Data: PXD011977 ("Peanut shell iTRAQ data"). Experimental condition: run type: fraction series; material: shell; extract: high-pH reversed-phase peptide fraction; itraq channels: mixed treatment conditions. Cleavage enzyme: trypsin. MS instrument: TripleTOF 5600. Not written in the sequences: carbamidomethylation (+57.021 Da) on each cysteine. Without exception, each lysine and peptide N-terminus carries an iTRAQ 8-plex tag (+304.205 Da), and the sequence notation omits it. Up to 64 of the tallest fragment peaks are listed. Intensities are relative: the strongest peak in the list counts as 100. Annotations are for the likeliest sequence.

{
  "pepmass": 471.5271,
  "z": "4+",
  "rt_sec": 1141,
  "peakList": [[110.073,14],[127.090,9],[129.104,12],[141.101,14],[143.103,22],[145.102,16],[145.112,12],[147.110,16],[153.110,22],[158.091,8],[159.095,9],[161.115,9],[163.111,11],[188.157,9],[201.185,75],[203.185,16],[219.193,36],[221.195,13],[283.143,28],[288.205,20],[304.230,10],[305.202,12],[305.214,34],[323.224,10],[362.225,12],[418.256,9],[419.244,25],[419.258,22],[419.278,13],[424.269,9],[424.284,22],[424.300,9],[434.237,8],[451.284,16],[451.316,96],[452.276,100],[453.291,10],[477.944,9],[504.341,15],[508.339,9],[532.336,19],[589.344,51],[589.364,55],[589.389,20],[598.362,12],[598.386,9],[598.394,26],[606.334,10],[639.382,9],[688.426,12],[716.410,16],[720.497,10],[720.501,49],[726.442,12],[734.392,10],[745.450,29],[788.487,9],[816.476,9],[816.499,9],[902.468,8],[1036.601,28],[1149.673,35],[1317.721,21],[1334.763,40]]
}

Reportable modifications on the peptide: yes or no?
None to report.

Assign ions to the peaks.
b1 = 452.276; y1 = 451.316; y3 = 720.501; y9 = 1334.763; intact tag = 305.214; y6 = 1036.601; a1 = 424.284; y10++ = 716.410; y10+++ = 477.944

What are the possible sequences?
FPGQLNSDLRK, 0.99

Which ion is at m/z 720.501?
m/z 720.501 is identified as y3, representing the last 3 residues (LRK), charge 1+.